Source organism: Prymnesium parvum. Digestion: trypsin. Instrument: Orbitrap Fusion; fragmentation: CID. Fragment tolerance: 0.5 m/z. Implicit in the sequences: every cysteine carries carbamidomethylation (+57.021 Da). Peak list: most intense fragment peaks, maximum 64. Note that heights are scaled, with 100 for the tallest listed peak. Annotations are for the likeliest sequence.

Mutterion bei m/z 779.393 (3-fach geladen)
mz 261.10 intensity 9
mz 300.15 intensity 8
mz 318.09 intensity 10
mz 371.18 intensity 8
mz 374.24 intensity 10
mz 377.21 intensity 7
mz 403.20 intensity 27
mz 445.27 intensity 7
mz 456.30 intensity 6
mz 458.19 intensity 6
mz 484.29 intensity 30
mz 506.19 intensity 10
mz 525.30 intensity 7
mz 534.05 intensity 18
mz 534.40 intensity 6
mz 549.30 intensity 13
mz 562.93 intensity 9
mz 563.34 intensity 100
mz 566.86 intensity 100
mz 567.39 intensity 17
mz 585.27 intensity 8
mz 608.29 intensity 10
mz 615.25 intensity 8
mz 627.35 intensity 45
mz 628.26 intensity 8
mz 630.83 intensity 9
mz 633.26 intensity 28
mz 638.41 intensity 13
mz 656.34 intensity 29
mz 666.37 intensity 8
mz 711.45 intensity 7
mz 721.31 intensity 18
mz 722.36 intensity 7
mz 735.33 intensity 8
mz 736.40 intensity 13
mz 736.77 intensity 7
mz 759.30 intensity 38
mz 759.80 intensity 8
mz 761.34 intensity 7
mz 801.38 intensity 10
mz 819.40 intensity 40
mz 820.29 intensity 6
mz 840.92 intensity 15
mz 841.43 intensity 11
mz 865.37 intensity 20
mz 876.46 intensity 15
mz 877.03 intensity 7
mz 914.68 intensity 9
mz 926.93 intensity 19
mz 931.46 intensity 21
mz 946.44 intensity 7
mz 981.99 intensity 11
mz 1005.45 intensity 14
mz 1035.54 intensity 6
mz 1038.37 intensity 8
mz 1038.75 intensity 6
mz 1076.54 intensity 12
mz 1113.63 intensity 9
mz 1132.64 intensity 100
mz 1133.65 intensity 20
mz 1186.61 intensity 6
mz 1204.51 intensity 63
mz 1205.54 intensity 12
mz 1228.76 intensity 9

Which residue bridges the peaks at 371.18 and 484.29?
The spacing of 113.11 matches leucine or isoleucine (L/I), whose residue mass is 113.08.

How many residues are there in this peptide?
The peptide is 22 residues long.

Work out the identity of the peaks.
261.10	y2
300.15	b3
371.18	b4
374.24	y3
445.27	y4
456.30	a5
484.29	b5
566.86	y10^2+
585.27	b6
608.29	y5
630.83	y11^2+
638.41	b7-H2O
656.34	b7
666.37	y12^2+
736.40	y6
759.30	y14^2+
801.38	b8-H2O or b16^2+
819.40	b8
820.29	b8 M+1
840.92	y15^2+
865.37	y7
876.46	b9 or y16^2+
926.93	y17^2+
946.44	b18^2+
981.99	b19^2+
1005.45	b10
1035.54	y9
1038.37	b20^2+
1076.54	b11 or y20^2+
1132.64	y10
1133.65	y10 M+1
1186.61	b12-H2O
1204.51	b12
1205.54	b12 M+1

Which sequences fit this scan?
LADAITAYGEAQPGLEQYAINK
Estimated probability: 99%

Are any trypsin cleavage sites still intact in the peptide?
No missed sites.